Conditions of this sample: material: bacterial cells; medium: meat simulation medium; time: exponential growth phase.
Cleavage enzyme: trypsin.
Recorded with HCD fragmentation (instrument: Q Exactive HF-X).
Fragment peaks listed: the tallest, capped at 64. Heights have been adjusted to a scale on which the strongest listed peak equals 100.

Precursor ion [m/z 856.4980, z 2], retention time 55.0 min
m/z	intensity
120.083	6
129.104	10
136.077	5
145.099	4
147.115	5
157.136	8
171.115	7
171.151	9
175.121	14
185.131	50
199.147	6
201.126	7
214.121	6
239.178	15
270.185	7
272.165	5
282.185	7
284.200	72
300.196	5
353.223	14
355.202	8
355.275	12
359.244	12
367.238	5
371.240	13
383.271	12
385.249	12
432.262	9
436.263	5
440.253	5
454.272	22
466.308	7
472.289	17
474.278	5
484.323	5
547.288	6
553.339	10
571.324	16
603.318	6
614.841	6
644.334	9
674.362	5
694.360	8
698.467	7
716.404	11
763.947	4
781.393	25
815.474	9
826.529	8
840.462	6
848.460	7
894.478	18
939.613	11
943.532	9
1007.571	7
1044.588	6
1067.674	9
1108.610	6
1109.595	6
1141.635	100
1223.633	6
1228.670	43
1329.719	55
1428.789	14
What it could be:
  IAVVTSPTGAVIEDIAR - confident, 99%
Modifications: none | Molecular formula: C75H130N20O25 | Theoretical neutral mass: 1710.9516 Da | Error: +17.4 ppm | Matched intensity: 63% | Bonds covered: 13 of 16 | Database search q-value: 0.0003 | Organism: Leuconostoc gelidum | Neutral mass: 1710.981 Da | Order not fixed by the main ion series: I1-A2, G9-A10, I15-A16
Explained peaks:
1141.635  y11
284.200  b3
1329.719  y13
185.131  b2
1228.670  y12
571.324  y11++
175.121  y1
1428.789  y14
355.275  a4
383.271  b4
359.244  y3
716.404  y6
553.339  b6-H2O
943.532  y9
171.151  internal-VV-CO
815.474  y7
157.136  a2
171.115  internal-AV
270.185  internal-AVV
201.126  internal-VT
282.185  internal-VVT-H2O
466.308  b5-H2O
614.841  y12++
603.318  y5
1044.588  y10
199.147  internal-VV
484.323  b5
474.278  y4
300.196  internal-VVT